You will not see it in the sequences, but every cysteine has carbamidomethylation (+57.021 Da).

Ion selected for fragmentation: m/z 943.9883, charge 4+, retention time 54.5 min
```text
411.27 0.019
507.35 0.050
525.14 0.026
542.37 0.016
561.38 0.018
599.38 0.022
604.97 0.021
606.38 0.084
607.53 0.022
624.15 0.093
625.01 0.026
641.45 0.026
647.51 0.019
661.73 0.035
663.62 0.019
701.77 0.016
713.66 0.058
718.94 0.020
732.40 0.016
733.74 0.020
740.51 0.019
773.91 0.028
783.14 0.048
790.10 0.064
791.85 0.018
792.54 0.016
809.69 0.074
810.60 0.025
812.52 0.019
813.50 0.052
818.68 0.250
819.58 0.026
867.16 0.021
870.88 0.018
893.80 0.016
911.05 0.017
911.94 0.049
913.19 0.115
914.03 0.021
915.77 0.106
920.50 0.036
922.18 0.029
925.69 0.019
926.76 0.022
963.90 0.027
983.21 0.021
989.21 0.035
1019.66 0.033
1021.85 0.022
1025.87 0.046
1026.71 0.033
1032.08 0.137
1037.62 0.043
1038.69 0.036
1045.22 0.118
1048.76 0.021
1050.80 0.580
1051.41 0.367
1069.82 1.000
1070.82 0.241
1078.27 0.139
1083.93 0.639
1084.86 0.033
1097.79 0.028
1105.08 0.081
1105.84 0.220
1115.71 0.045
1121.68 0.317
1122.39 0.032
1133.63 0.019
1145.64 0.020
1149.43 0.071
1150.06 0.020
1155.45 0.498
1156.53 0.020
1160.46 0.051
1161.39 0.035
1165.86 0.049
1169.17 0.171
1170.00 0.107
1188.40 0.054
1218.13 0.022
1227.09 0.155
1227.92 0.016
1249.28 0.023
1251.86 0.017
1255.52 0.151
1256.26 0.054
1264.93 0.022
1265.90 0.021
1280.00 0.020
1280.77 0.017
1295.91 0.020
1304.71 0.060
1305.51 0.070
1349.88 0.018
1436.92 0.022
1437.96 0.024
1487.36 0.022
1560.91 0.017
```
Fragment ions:
1050.80,y9
1069.82,y19^2+
1105.08,y20^2+ +A
1169.17,y21^2+ +Q
1227.09,y22^2+ +D
1255.52,y23^2+ +G
913.19,y25^3+ +KV
1083.93,y30^3+
1121.68,y31^3+ +L
809.69,b9
1165.86,b12 +EVK
1264.93,b13 +V
1436.92,b15 +GD
867.16,b18^2+ +QAP
1048.76,b21^2+ +DFT
606.38,b7-H2O
1019.66,b11-H2O
624.15,b13-H2O^2+
915.77,b19-H2O^2+
607.53,b7-H2O 13C
810.60,b9 13C
1265.90,b13 13C
1437.96,b15 13C
Possible sequences:
1) GGPVTLVGQEVKVGDQAPDFTVLTNSLEEKSLADMK (prob. 0.99)
Calculated monoisotopic mass: 3771.9241 Da
Precursor mass error: +0.0 ppm
Explained intensity: 48%
Cleavages seen: 13 of 35
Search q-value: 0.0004
Protein match: Thiol peroxidase (tpx, P80864)
Position in protein: 8-43
Taxon: Bacillus subtilis
Order not fixed by the main ion series: G1-T5, V7-Q9, E10-V11, D19-T21, V22-L27, E28-K36

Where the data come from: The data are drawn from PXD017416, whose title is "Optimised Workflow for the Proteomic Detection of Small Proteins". Sample species: Bacillus subtilis subsp. subtilis str. 168. Sample details: strain: 168 trp+; material: cells (intracellular proteins); extract: Arg-C digest; method: LTQ Orbitrap Elite, CID. Fragmentation was carried out by CID. The fragment scans are low resolution (about ±0.5 m/z).